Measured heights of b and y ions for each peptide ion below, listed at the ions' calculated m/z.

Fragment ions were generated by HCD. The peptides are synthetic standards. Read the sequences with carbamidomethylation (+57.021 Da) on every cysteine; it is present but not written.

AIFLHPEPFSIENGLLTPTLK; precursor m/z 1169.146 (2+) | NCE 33
147.1128[12] <y1+>
185.1284[36] <b2+>
260.1969[25] <y2+>
332.1969[100] <b3+>
361.2445[13] <y3+>
445.2809[19] <b4+>
458.2973[96] <y4+>
559.3450[23] <y5+>
582.3398[43] <b5+>
672.4291[8] <y6+>
679.3926[3] <b6+>
765.4323[4] <y14++>
776.8934[19] <b14++>
785.5131[2] <y7+>
808.4352[19] <b7+>
842.5346[10] <y8+>
947.0095[3] <y17++>
956.5775[9] <y9+>
1052.5564[5] <b9+>
1085.6201[7] <y10+>
1139.5884[11] <b10+>
1252.6725[9] <b11+>
1285.7362[7] <y12+>
1381.7151[8] <b12+>
1495.7579[4] <b13+>
1529.8574[20] <y14+>
1552.7794[13] <b14+>
1665.8635[10] <b15+>
1755.9528[29] <y16+>
1778.9476[5] <b16+>
1879.9952[3] <b17+>

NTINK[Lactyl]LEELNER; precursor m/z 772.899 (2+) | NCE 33
175.1190[39] <y1+>
216.0979[38] <b2+>
304.1616[6] <y2+>
329.1819[14] <b3+>
418.2045[10] <y3+>
451.7325[4] <y7++>
531.2885[20] <y4+>
643.3409[9] <b5+>
660.3311[29] <y5+>
789.3737[55] <y6+>
902.4578[66] <y7+>
1102.5739[40] <y8+>
1216.6168[100] <y9+>
1329.7009[27] <y10+>

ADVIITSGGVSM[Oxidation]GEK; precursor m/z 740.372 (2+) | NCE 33
147.1128[7] <y1+>
187.0713[7] <b2+>
286.1397[100] <b3+>
333.1768[7] <y3+>
399.2238[40] <b4+>
480.2122[6] <y4+>
512.3079[5] <b5+>
567.2443[17] <y5+>
613.3555[2] <b6+>
666.3127[3] <y6+>
723.3342[5] <y7+>
780.3557[23] <y8+>
867.3876[31] <y9+>
968.4354[67] <y10+>
1081.5194[41] <y11+>
1194.6035[8] <y12+>

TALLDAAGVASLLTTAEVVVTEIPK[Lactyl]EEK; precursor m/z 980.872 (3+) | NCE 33
173.0921[16] <b2+>
286.1761[24] <b3+>
656.3614[10] <b7+>
702.3668[100] <y5+>
812.4512[15] <b9+>
815.4509[27] <y6+>
944.4935[13] <y7+>
1045.5411[27] <y8+>
1144.6096[25] <y9+>

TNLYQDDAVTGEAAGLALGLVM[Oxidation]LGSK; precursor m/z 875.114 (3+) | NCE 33
147.1128[31] <y1+>
216.0979[100] <b2+>
234.1448[14] <y2+>
329.1819[46] <b3+>
404.2504[5] <y4+>
492.2453[8] <b4+>
921.3948[5] <b8+>
1020.4633[7] <b9+>

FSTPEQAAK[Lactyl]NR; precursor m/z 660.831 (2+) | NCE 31
175.1190[44] <y1+>
235.1077[15] <b2+>
289.1619[19] <y2+>
336.1554[15] <b3+>
433.2082[5] <b4+>
489.2780[19] <y3+>
493.2567[100] <y8++>
543.7805[19] <y9++>
560.3151[33] <y4+>
631.3522[48] <y5+>
759.4108[73] <y6+>
761.3464[1] <b7+>
888.4534[20] <y7+>
985.5061[91] <y8+>
1086.5538[8] <y9+>
1146.5426[1] <b10+>
1173.5858[5] <y10+>

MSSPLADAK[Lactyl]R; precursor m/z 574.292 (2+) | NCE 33
175.1190[32] <y1+>
219.0798[10] <b2+>
306.1118[3] <b3+>
373.2138[4] <y6++>
375.2350[14] <y2+>
421.7402[56] <y7++>
446.2722[29] <y3+>
465.2562[8] <y8++>
561.2991[34] <y4+>
632.3362[100] <y5+>
745.4203[43] <y6+>
842.4730[81] <y7+>
929.5051[33] <y8+>
1016.5371[29] <y9+>

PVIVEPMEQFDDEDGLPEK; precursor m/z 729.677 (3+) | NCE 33
147.1128[11] <y1+>
197.1284[25] <b2+>
276.1554[8] <y2+>
310.2125[28] <b3+>
373.2082[100] <y3+>
409.2809[16] <b4+>
486.2922[5] <y4+>
538.3235[58] <b5+>
543.3137[19] <y5+>
635.3763[11] <b6+>
658.3406[9] <y6+>
766.4167[12] <b7+>
787.3832[9] <y7+>
825.3536[3] <y14++>
895.4594[5] <b8+>
902.4102[13] <y8+>
1017.4371[26] <y9+>
1023.5179[7] <b9+>
1164.5055[17] <y10+>
1292.5641[2] <y11+>
1421.6067[2] <y12+>

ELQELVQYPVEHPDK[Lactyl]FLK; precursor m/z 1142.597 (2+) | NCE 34
147.1128[28] <y1+>
243.1339[34] <b2+>
371.1925[100] <b3+>
500.2351[50] <b4+>
607.3813[28] <y4+>
613.3192[20] <b5+>
819.4611[62] <y6+>
956.5200[21] <y7+>
1281.6837[52] <y10+>
1444.7471[30] <y11+>

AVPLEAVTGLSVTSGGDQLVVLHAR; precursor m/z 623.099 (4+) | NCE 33
171.1128[33] <b2+>
175.1190[68] <y1+>
246.1561[22] <y2+>
268.1656[25] <b3+>
383.2150[51] <y3+>
496.2990[60] <y4+>
510.2922[26] <b5+>
582.8278[42] <y11++>
595.3674[100] <y5+>
626.3439[32] <y12++>
676.8677[70] <y13++>
694.4359[69] <y6+>
726.4019[16] <y14++>
807.5200[40] <y7+>
838.4669[49] <b9+>
951.5510[27] <b10+>
1164.6484[17] <y11+>
1352.7281[24] <y13+>

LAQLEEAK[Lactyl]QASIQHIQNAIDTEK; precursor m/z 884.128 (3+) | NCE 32
147.1128[38] <y1+>
185.1284[43] <b2+>
276.1554[26] <y2+>
313.1870[93] <b3+>
377.2031[25] <y3+>
426.2711[13] <b4+>
492.2300[26] <y4+>
555.3137[15] <b5+>
584.8015[2] <y10++>
605.3141[11] <y5+>
648.8307[1] <y11++>
676.3512[100] <y6+>
677.8643[4] <b12++>
684.3563[19] <b6+>
748.8888[21] <y13++>
790.3941[19] <y7+>
810.4230[14] <b14++>
848.4366[54] <y15++>
918.4527[60] <y8+>
948.4947[31] <y16++>
984.0132[24] <y17++>
1031.5367[39] <y9+>
1048.5345[27] <y18++>
1113.0559[35] <y19++>
1154.6052[1] <b10+>
1168.5957[17] <y10+>
1169.5979[31] <y20++>
1296.6543[2] <y11+>
1354.7213[6] <b12+>
1496.7704[10] <y13+>
1567.8075[1] <y14+>
1895.9822[6] <y16+>

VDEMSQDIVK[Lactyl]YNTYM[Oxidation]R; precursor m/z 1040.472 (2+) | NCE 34
175.1190[52] <y1+>
215.1026[81] <b2+>
322.1544[9] <y2+>
344.1452[100] <b3+>
485.2177[9] <y3+>
562.2177[11] <b5+>
586.2654[17] <y4+>
700.3083[44] <y5+>
805.3033[16] <b7+>
863.3716[68] <y6+>
918.3873[30] <b8+>
1063.4877[70] <y7+>
1162.5562[53] <y8+>
1275.6401[14] <y9+>
1380.6351[49] <b11+>
1390.6671[25] <y10+>
1494.6781[37] <b12+>
1605.7577[18] <y12+>